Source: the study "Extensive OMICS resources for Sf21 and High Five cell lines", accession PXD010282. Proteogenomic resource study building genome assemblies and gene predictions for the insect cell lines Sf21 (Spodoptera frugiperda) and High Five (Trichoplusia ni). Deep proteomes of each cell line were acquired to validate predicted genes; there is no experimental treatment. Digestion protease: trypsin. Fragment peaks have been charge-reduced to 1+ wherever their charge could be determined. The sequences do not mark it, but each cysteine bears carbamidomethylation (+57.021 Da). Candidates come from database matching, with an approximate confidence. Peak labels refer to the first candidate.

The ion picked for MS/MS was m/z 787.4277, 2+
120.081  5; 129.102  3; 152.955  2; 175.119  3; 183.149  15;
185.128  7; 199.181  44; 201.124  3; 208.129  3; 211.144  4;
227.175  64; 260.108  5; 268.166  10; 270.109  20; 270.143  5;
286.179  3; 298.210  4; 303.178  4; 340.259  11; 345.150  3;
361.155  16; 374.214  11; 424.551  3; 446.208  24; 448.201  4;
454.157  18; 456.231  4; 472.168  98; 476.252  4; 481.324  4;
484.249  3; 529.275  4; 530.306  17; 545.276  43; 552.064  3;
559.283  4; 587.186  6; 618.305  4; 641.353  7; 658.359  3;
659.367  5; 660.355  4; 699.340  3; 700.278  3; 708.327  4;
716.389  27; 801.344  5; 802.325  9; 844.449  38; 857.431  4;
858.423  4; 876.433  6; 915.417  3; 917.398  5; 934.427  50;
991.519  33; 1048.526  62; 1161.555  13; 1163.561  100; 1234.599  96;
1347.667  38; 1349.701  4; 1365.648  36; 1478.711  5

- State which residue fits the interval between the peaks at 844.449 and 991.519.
  The gap amounts to 147.070; the matching residue is phenylalanine (F) at residue mass 147.068.

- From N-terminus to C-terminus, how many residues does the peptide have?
  16 amino acid residues.

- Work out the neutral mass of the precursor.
  1572.841 Da, the result of (m/z minus 1.00728) times 2.

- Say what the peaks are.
  y1 +R 175.119
y3 +AG 303.178
y4 +A 374.214
y6 +GV 530.306
y7 +W 716.389
y9 +GA 844.449
y10 +F 991.519
y11 +G 1048.526
y12 +N[Deamidated] 1163.561
y13 +A 1234.599
y14 +L 1347.667
b2 +IL 227.175
b3 +L 340.259
a2 199.181
LA internal 185.128
LLA internal 298.210
imm. F 120.081

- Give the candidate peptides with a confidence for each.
  ILLAN[Deamidated]GFGAWGVAAGR
Estimated probability: 0.99

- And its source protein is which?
  Fucosyltransferase (LOC113499332, A0A7E5W4L7, Trichoplusia ni), residues 130 to 145.

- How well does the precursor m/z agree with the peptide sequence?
  A theoretical m/z of 787.4279 puts the error at -0.3 ppm.

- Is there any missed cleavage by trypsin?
  It has none.